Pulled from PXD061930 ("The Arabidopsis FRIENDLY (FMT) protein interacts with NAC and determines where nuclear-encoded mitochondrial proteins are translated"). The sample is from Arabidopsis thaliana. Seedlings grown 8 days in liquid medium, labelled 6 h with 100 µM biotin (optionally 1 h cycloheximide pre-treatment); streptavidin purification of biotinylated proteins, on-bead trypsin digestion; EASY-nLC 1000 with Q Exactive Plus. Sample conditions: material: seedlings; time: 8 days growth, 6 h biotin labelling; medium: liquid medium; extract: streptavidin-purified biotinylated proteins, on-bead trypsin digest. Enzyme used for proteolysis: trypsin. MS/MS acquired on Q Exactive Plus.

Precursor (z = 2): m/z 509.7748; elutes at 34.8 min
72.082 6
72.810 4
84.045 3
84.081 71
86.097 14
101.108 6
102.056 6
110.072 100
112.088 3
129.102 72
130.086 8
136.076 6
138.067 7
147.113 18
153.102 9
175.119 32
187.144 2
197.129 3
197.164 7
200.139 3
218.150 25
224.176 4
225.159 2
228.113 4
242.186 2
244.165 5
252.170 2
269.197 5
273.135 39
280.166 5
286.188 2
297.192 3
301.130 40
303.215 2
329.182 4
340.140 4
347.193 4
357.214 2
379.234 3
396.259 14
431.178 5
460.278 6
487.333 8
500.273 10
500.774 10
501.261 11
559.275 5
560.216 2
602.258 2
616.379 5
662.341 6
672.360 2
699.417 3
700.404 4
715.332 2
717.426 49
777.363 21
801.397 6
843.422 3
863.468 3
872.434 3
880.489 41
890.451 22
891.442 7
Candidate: KLDSDIEAK, probability 0.50; or KIDSDIEAK, probability 0.50
Leucine and isoleucine cannot be told apart here.
Neutral mass: 1017.535 Da
Peak annotations, assuming the first:
84.045 Imm-E-H2O
84.081 Imm-K-NH3
86.097 Imm-L/I
101.108 a1
102.056 Imm-E
129.102 y1-H2O
130.086 y1-NH3
147.113 y1
200.139 y2-H2O
218.150 y2
224.176 b2-H2O
225.159 b2-NH3
242.186 b2
329.182 y3-H2O
347.193 y3
357.214 b3
431.178 int(LDSD)
460.278 y4
500.774 parent-H2O^2
501.261 parent-NH3^2
559.275 b5
662.341 y6
672.360 b6
777.363 y7
801.397 b7
872.434 b8
890.451 y8
Apparently also in the isolation window: HYTEAIKR, 2+, precursor 509.28. Ions: y1 175.119, b2 301.130, y2 303.215, y4 487.333, b5 602.258, y5 616.379, y6 717.426, y7 880.489